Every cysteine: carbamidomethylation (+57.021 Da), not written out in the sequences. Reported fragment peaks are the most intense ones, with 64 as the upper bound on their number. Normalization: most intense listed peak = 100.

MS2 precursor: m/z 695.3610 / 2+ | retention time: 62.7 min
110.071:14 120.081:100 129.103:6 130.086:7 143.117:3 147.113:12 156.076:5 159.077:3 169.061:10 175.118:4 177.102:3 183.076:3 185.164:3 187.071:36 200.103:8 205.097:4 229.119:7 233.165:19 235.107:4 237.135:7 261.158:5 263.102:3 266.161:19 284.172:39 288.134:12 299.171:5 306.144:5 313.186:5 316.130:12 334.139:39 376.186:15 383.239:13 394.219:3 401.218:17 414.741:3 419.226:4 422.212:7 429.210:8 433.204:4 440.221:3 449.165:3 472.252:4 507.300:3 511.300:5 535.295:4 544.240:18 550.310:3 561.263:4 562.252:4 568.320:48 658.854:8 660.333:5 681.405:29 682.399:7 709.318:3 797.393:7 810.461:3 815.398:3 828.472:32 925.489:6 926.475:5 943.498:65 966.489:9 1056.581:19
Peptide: EGFIDFIGQVHK
Estimated probability: 99%
Molecular formula: C65H96N16O18 | Error: -1.0 ppm | Share of listed intensity explained: 83% | Cleavages seen: 10 of 11 | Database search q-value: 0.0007 | Neutral mass: 1388.707 Da | Termini: one end was not made by the enzyme
Fragment annotation: imm. F = 120.081 | y8 = 943.498 | y5 = 568.320 | b3 = 334.139 | y2 = 284.172 | b2 = 187.071 | y7 = 828.472 | y6 = 681.405 | y9 = 1056.581 | y2-H2O = 266.161 | int. FI-CO = 233.165 | b5-H2O = 544.240 | int. FID = 376.186 | imm. H = 110.071 | y3 = 383.239 | b3-H2O = 316.130 | y1 = 147.113 | b2-H2O = 169.061 | b4-H2O = 429.210 | int. GQVH = 422.212 | y1-NH3 = 130.086 | int. ID = 229.119 | int. VH = 237.135 | y1-H2O = 129.103 | y8-H2O = 925.489 | a3 = 306.144 | int. FI = 261.158 | y8-NH3 = 926.475 | y4 = 511.300 | int. IGQ = 299.171 | int. DF-CO = 235.107 | int. GF = 205.097 | int. GFID = 433.204 | b5 = 562.252 | y8 2+ = 472.252 | y7 2+ = 414.741 | a2 = 159.077 | int. DF = 263.102 | b6 = 709.318 | int. GF-CO = 177.102

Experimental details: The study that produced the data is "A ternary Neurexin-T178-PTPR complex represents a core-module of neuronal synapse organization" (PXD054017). The study covers Mus musculus and Rattus norvegicus. Recorded for this sample: genotype: T178B knockdown (shRNA); treatment: affinity purification with anti-PTPRS; method: Q Exactive HF-X, HCD top25. Enzyme: trypsin.